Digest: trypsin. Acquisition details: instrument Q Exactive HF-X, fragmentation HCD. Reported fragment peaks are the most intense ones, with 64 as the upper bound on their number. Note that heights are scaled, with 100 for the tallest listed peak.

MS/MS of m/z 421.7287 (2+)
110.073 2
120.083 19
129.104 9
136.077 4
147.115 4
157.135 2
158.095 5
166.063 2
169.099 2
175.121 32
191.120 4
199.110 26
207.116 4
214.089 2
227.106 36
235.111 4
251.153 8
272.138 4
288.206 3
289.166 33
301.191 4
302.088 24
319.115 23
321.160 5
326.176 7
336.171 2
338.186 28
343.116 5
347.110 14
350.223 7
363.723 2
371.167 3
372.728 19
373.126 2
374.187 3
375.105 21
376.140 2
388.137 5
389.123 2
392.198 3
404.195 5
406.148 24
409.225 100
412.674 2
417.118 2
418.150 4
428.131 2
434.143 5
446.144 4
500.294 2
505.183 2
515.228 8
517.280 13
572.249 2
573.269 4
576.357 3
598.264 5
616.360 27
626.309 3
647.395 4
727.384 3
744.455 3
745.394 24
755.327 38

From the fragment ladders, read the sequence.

The precursor m/z of 421.7287 at charge 2+ translates to a neutral mass of 841.443 Da.

Take water plus a proton (19.018) as the start and read the y series from the C-terminus:
y1 175.121: +156.103 = R
y2 289.166: +114.045 = N
y3 404.195: +115.029 = D
y4 517.280: +113.085 = L/I
y6 745.394: +228.114 = a gap that could be D + L/I, or E + V
Last y -> MH+ (whole peptide): 97.06 = P

b ions in order from the N-terminus, measured from a proton (1.007):
b2 227.106: +226.099 = a gap that could be E + P
b3 326.176: +99.070 = V

The complement of y 745.394 lies 129.04 from b 227.106: E

Assigned peptide PEVIDNR, theoretical mass 841.429 Da. Telling L from I takes more than these masses.

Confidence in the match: 0.99
Fragment ions: y1-NH3+ at 158.095; y1+ at 175.121; a2+ at 199.110; b2+ at 227.106; y2-NH3+ at 272.138; y2+ at 289.166; b3+ at 326.176; y3+ at 404.195; y4+ at 517.280; y6-H2O+ at 727.384; y6+ at 745.394